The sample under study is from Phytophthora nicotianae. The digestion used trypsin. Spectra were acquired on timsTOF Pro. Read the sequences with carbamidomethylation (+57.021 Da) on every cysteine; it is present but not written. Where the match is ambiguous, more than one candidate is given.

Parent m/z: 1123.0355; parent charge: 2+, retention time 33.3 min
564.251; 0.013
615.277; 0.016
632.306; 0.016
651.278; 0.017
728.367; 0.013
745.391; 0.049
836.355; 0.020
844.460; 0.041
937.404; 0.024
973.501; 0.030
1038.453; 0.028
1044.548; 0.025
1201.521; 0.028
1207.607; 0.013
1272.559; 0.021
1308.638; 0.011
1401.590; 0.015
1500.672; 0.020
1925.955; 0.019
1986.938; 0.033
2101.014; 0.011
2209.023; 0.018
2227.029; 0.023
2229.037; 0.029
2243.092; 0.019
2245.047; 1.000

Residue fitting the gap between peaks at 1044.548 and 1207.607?
Spacing 163.059 -> tyrosine (Y), residue mass 163.063.

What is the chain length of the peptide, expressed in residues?
21 residues in total.

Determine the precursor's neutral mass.
2244.056 Da [(m/z − 1.00728) × 2].

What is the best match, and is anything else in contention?
1) GSNPYLIVEAYTTGQSCAADK | 99%

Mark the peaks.
  2245.047 p
  745.391 b_7
  844.460 b_8
  1986.938 y_18
  973.501 b_9
  1038.453 y_10
  1201.521 y_11
  1044.548 b_10
  937.404 y_9
  1272.559 y_12
  836.355 y_8
  1500.672 y_14
  651.278 y_6
  615.277 b_6-NH3
  632.306 b_6
  1401.590 y_13
  1207.607 b_11
  728.367 b_7-NH3
  564.251 y_5
  2101.014 y_19
  1308.638 b_12

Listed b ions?
b6, b7, b8, b9, b10, b11 and b12.

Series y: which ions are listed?
y5, y6, y8, y9, y10, y11, y12, y13, y14, y18 and y19.